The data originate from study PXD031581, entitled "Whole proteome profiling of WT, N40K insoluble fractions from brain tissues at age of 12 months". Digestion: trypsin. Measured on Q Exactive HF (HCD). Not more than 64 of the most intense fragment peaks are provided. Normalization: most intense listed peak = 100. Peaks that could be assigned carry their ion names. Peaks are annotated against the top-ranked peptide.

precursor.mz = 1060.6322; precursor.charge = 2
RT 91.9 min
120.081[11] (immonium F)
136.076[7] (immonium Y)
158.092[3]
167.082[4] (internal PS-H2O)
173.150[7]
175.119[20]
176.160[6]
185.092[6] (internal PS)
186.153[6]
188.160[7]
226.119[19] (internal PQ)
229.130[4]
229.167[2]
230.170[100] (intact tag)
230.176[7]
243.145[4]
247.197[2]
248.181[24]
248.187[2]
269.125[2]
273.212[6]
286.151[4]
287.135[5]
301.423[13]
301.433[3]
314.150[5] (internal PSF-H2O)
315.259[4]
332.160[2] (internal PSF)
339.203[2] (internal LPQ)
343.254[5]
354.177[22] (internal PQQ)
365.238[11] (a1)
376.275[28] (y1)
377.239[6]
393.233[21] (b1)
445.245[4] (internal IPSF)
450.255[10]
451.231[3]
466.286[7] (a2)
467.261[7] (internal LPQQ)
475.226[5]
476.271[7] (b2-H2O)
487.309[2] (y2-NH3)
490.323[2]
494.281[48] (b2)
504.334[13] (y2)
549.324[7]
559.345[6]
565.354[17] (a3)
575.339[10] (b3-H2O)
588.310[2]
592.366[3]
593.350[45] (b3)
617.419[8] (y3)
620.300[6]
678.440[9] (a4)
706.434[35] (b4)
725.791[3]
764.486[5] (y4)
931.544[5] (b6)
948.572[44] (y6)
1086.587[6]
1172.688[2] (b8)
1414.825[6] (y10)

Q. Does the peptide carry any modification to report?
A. Yes. Modification(s): a TMT 6/10/11-plex tag on the N-terminus and a TMT 6/10/11-plex tag on K14.

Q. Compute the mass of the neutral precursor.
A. Result 2119.250 Da; calc: (m/z − 1.00728) × 2.

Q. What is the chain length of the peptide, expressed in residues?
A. 14 residues in total.

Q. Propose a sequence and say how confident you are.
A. {"[TMT6plex]-YTVLPQQIPSFLQK[TMT6plex]": 0.99}

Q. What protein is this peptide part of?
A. Gamma-tubulin complex component 2 (Tubgcp2, Q921G8), residues 432 to 445.